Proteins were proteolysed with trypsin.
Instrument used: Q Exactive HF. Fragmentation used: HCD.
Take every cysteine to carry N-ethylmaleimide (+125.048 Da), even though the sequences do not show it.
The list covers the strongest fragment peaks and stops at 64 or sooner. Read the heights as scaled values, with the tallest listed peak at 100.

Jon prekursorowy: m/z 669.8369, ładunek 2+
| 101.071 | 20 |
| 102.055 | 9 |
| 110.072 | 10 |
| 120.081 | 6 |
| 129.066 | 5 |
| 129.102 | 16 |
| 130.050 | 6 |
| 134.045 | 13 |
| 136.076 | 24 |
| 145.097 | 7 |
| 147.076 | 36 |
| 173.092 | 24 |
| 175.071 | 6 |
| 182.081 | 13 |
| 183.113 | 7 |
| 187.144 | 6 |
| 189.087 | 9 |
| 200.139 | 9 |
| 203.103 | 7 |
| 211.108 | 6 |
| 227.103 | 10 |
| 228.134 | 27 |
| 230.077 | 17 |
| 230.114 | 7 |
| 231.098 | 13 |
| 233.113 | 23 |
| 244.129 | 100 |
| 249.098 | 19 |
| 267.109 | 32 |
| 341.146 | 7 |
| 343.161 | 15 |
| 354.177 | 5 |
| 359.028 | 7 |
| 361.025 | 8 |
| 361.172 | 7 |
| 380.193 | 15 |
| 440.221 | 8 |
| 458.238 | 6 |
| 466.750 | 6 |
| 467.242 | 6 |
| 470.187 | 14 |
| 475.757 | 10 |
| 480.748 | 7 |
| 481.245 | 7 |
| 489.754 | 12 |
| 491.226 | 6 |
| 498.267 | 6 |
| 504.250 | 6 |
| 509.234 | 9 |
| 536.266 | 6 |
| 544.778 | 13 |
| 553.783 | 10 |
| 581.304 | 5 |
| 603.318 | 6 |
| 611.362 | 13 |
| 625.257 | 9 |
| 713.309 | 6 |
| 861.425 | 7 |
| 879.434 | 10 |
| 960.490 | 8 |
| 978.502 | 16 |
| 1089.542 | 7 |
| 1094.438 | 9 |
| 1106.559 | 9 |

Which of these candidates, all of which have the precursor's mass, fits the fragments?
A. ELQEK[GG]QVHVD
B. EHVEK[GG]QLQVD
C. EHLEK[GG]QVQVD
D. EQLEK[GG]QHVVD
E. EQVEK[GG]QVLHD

C, which is EHLEK[GG]QVQVD. How many b and y ions match? 5 for A, 9 for B, 13 for C, 6 for D and 2 for E.

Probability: 0.99
What each peak is: 101.07 -> imm. Q; 102.06 -> a1; 110.07 -> imm. H; 134.05 -> y1; 233.11 -> y2; 249.10 -> b2-H2O; 267.11 -> b2; 343.16 -> y3-H2O; 361.17 -> y3; 380.19 -> b3; 440.22 -> b6(2+); 480.75 -> b7-H2O(2+); 481.25 -> b7-NH3(2+); 489.75 -> b7(2+); 491.23 -> b4-H2O; 509.23 -> b4; 544.78 -> b8-H2O(2+); 553.78 -> b8(2+); 603.32 -> b9(2+); 861.43 -> b6-H2O; 879.43 -> b6; 960.49 -> b7-H2O; 978.50 -> b7; 1089.54 -> b8-NH3; 1106.56 -> b8